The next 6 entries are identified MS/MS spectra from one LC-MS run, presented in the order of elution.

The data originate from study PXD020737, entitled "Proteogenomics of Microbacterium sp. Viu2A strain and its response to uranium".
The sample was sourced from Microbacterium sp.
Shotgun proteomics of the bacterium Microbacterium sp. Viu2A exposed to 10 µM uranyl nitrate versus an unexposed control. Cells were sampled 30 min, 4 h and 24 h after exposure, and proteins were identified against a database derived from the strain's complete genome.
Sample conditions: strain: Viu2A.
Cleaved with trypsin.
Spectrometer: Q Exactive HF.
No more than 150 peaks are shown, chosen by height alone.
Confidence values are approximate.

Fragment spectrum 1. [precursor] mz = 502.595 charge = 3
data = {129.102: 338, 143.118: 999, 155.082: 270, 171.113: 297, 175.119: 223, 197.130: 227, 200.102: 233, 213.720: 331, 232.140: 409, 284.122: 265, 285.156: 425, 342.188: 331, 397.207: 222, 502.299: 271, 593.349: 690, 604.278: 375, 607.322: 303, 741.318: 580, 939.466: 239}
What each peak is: y1 175.119 | y2 232.140 | y6 741.318 | y8 939.466 | b2 171.113 | a2 143.118 | internal PG 155.082 | internal VP 197.130 | internal PGE 284.122 | internal PGEI 397.207
Peptide: AVPGEIVVHEQDGR
Confidence: probable, 90%
Cleavages seen: 5 of 13

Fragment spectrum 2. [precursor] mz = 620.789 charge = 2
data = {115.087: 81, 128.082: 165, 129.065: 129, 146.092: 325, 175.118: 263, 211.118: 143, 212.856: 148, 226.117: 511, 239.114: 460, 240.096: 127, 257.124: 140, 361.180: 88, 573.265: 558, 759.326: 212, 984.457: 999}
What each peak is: y1 175.118 | y3 361.180 | y5 573.265 | y6 759.326 | y8 984.457 | b2 257.124 | b2-H2O 239.114 | b2-NH3 240.096 | internal QP 226.117
Peptide: QQPQWPDADR
Confidence: probable, 90%
Cleavages seen: 5 of 9

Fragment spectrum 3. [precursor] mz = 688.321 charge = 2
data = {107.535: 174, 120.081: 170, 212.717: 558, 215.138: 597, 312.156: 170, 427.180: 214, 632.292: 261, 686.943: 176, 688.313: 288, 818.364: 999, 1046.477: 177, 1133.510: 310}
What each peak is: y6 632.292 | y8 818.364 | y10 1046.477 | y11 1133.510 | b3-H2O 312.156 | b4-H2O 427.180 | a2 215.138
Peptide: ELSDIGEAEGAER
Confidence: probable, 90%
Cleavages seen: 4 of 12

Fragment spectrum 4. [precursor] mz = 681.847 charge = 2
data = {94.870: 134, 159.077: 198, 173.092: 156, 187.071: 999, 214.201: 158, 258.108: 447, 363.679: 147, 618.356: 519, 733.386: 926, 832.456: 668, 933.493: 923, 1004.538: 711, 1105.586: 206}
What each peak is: y6 618.356 | y7 733.386 | y8 832.456 | y9 933.493 | y10 1004.538 | y11 1105.586 | b2 187.071 | b3 258.108 | a2 159.077 | internal AT 173.092
Peptide: GEATATVDATLASR
Confidence: confident, 99%
Cleavages seen: 7 of 13

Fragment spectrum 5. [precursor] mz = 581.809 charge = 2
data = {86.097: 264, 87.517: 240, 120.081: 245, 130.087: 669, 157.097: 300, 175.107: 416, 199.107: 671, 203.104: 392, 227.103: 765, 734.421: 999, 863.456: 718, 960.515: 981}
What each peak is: y6 734.421 | y7 863.456 | y8 960.515 | b2 203.104 | a2 175.107 | internal TP 199.107 | internal PE 227.103 | imm L/I 86.097 | imm F 120.081
Peptide: TTPEFLEGLR
Confidence: probable, 90%
Cleavages seen: 3 of 9

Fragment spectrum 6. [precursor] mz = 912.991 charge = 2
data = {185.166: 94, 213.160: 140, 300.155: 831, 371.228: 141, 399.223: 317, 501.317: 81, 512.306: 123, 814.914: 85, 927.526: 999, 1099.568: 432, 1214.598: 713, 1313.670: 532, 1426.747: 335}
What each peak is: y5 501.317 | y9 927.526 | y11 1099.568 | y12 1214.598 | y13 1313.670 | y14 1426.747 | b3 300.155 | b4 399.223 | b5 512.306 | a4 371.228 | internal LV-CO 185.166 | internal LV 213.160
Peptide: ADLVLVDGDPLTDIAAAR
Confidence: probable, 90%
Cleavages seen: 7 of 17